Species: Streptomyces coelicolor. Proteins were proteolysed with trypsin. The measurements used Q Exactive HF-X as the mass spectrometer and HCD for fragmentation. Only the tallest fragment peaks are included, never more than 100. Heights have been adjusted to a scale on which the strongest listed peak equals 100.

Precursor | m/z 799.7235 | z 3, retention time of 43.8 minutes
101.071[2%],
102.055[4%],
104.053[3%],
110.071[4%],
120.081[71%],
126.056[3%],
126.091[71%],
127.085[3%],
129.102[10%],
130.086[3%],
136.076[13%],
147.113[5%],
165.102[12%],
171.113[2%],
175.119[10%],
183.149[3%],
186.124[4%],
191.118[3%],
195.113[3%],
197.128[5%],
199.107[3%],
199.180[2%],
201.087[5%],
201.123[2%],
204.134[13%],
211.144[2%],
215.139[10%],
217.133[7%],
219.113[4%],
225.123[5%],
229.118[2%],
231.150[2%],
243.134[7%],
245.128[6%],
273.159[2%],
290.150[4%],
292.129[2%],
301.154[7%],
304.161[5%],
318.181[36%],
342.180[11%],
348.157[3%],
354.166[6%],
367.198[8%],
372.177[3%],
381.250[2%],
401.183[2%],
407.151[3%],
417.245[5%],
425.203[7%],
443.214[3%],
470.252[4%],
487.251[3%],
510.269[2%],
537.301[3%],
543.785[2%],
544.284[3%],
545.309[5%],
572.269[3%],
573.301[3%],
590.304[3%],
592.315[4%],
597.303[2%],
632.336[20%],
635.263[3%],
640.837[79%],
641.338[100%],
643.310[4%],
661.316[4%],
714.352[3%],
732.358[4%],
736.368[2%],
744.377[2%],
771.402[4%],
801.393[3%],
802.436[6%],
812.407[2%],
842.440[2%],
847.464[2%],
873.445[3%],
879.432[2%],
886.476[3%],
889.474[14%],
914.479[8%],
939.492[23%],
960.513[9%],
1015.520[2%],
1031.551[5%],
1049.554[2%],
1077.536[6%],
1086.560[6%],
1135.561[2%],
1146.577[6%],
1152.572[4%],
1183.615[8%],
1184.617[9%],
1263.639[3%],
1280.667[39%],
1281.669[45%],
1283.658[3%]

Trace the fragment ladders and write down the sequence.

Since the precursor at m/z 799.7235 has charge 3+, its neutral mass is 2396.149 Da.

Beginning at water plus a proton (19.018), read the y ions from the C-terminus:
y1 175.119: +156.101 = R
y2 304.161: +129.042 = E
y3 417.245: +113.084 = L/I
y4 545.309: +128.064 = Q
y5 632.336: +87.027 = S
y? 802.436: +170.100 = maybe A + V, or G + L/I; order not shown
y? 889.474: +87.038 = S
y? 960.513: +71.039 = A
y? 1031.551: +71.038 = A
y? 1146.577: +115.026 = D
The gap from the last y ion to the whole peptide (MH+) is 1250.58, which corresponds to residues not identified by this step

b ladder as read from the N-terminus, with a proton (1.007) as the base:
b2 243.134: +242.127 = maybe E + L/I, or K + N; order not shown
b3 372.177: +129.043 = E
b4 443.214: +71.037 = A
b6 661.316: +218.102 = maybe A + F; order not shown
b7 732.358: +71.042 = A
b8 879.432: +147.074 = F

The complement of y 1146.577 lies 372.15 from b 879.432: tentatively W + W

The steps fix [gap 242.127]EA[gap 218.102]AF[gap 372.15]DAAS[gap 170.100]SQLER, where a mass stands for residues that they leave open. L stands for leucine or isoleucine, which have the same mass.

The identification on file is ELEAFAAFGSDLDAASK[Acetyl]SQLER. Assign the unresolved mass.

EL weighs 242.127, for the gap of 242.127.
FA weighs 218.106, for the gap of 218.102.
GSDL weighs 372.164, for the gap of 372.15.
K[Acetyl] weighs 170.106, for the gap of 170.100.
Peptide mass: 2396.150 Da (calculated).

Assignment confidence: 99%
Peaks accounted for:
101.071	immonium Q
102.055	a1
120.081	immonium F
126.091	immonium K(ac)-NH3
175.119	y1
215.139	a2
225.123	b2-H2O
243.134	b2
273.159	y4²⁺
290.150	internal AFA
292.129	internal FGS
304.161	y2
348.157	internal EAF
354.166	b3-H2O
372.177	b3
417.245	y3
425.203	b4-H2O
443.214	b4
545.309	y4
572.269	b5-H2O
632.336	y5
643.310	b6-H2O
661.316	b6
714.352	b7-H2O
732.358	b7
802.436	y6
879.432	b8
889.474	y7
960.513	y8
1031.551	y9
1146.577	y10